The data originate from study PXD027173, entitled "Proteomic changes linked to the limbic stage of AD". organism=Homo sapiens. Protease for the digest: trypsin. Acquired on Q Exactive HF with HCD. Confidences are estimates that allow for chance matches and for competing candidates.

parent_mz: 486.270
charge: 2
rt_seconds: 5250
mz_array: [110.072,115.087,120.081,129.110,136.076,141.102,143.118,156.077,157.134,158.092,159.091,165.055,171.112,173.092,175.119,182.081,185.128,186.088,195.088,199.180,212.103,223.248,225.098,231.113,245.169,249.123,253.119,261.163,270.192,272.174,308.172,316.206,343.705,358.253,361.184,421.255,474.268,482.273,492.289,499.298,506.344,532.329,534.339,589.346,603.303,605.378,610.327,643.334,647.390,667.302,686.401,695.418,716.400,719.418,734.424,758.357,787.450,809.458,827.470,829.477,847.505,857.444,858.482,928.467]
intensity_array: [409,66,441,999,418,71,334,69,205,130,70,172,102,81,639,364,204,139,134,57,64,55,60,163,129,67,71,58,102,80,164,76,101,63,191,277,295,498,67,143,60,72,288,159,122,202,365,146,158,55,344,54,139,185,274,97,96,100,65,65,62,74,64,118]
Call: HGLLLANAY
Reliability: almost certain
PTMs: none
Elemental formula: C45H70N12O12
Monoisotopic mass: 970.5236 Da
Explained intensity: 23%
Cleavages seen: 7 of 8
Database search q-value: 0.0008
Organism: Homo sapiens
Cleavage: one end was not made by the enzyme
Matched peaks: {"immonium Y": 136.08, "immonium H": 110.07, "y1": 182.08, "b5": 534.34, "b4": 421.26, "b6": 605.38, "b7": 719.42, "b3": 308.17, "b2": 195.09, "y2": 253.12, "a5": 506.34}